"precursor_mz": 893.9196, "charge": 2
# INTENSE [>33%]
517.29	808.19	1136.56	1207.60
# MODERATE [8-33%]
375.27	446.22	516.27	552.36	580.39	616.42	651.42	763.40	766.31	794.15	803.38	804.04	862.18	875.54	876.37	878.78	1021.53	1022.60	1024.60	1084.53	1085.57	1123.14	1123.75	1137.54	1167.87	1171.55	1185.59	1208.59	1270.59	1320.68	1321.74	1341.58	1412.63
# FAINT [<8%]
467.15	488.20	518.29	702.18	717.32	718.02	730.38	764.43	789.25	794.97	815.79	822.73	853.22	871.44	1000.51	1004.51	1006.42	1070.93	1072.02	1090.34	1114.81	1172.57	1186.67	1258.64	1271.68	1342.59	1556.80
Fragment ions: y3 +AER 375.27 | y4 +A 446.22 | y5 +A 517.29 | y6 +V 616.42 | y7 +F 763.40 | y9 +EE 1021.53 | y10 +D 1136.56 | y11 +A 1207.60 | y12 +I 1320.68 | b4 467.15 | b5 +I 580.39 | b6 +A 651.42 | b7 +D 766.31 | b9 +EE 1024.60 | b10 +F 1171.55 | b11 +V 1270.59 | b12 +A 1341.58 | b13 +A 1412.63 | y8-NH3 875.54 | y9-NH3 1004.51 | b9-H2O 1006.42 | a5 552.36 | y5 M+1 518.29 | y7 M+1 764.43 | y9 M+1 1022.60 | y10 M+1 1137.54 | b10 M+1 1172.57 | y11 M+1 1208.59 | b11 M+1 1271.68 | y12 M+1 1321.74 | b12 M+1 1342.59
Proposed sequence: VGYM[+15.9949]IADEEFVAAAER
Assignment confidence: firm
Modified residues: oxidation on M4; Formula: C78H119N19O27S; Precursor error: +0.2 ppm; Explained intensity: 54%; Bonds covered: 9 of 15; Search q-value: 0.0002; Order taken from the database: V1-M4, A14-R16

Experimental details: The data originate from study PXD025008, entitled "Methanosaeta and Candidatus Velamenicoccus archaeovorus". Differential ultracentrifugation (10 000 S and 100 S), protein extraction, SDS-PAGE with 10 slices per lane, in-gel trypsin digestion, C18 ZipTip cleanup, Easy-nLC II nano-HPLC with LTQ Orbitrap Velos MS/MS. Proteins were digested with trypsin. The instrument was LTQ Orbitrap Velos, and the fragmentation method was CID. The fragment scans are low resolution (about ±0.5 m/z).